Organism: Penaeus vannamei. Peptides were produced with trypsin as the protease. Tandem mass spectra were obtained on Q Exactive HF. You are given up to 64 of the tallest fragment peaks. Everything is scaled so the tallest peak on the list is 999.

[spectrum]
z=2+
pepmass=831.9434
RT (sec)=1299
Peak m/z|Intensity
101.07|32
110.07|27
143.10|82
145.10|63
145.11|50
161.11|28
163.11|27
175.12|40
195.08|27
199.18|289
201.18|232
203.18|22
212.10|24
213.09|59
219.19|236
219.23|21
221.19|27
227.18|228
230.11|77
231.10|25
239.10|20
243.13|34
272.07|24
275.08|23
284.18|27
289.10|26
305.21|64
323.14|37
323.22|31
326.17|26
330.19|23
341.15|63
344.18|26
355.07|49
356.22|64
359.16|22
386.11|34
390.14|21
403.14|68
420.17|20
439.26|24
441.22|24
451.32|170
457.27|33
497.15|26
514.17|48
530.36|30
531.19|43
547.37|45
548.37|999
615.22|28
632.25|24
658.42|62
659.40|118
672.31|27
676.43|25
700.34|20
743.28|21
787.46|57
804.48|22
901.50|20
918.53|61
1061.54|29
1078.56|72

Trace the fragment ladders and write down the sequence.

Given a precursor m/z of 831.9434 and a charge of 2+, the neutral mass equals 1661.872 Da.

For the y series, read from the C-terminus and start from water plus a proton (19.018):
y1 451.32: +432.30 = K(+304.21)
y2 548.37: +97.05 = P
y3 676.43: +128.06 = Q
y4 804.48: +128.05 = Q
y5 918.53: +114.05 = N
y6 1078.56: +160.03 = C(+57.02)
Subtract the last y ion from the whole peptide (MH+): 584.32 = an unread stretch

The b series goes from the N-terminus, and its starting value is a proton (1.007):
b2 227.18: +226.17 = a gap consistent with L/I + L/I
b3 356.22: +129.04 = E
b4 457.27: +101.05 = T

Across the two ladders, b 457.27 to the complement of y 1078.56: 128.06 = Q

Combined: <226.17>ETQC(+57.02)NQQPK(+304.21). These steps give only the mass of each gap.

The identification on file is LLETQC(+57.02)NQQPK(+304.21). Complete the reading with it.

The gap of 226.17 is LL, calculated 226.168.
The whole peptide comes to 1661.871 Da, against 1661.872 measured.

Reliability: 0.99
Fragment assignments: imm. Q (101.07); a2 (199.18); int TQ-H2O (212.10); int ET-H2O (213.09); b2 (227.18); int TQ (230.11); int ET (231.10); int LE (243.13); int C(+57.02)N (275.08); int QC(+57.02) (289.10); intact tag (305.21); int LET-H2O (326.17); int ETQ-H2O (341.15); int LET (344.18); b3 (356.22); int ETQ (359.16); int TQC(+57.02) (390.14); int QC(+57.02)N (403.14); b4-H2O (439.26); y1 (451.32); b4 (457.27); y2-H2O (530.36); y2 (548.37); y3-H2O (658.42); y3-NH3 (659.40); y3 (676.43); y4-NH3 (787.46); y4 (804.48); y5-NH3 (901.50); y5 (918.53); y6-NH3 (1061.54); y6 (1078.56)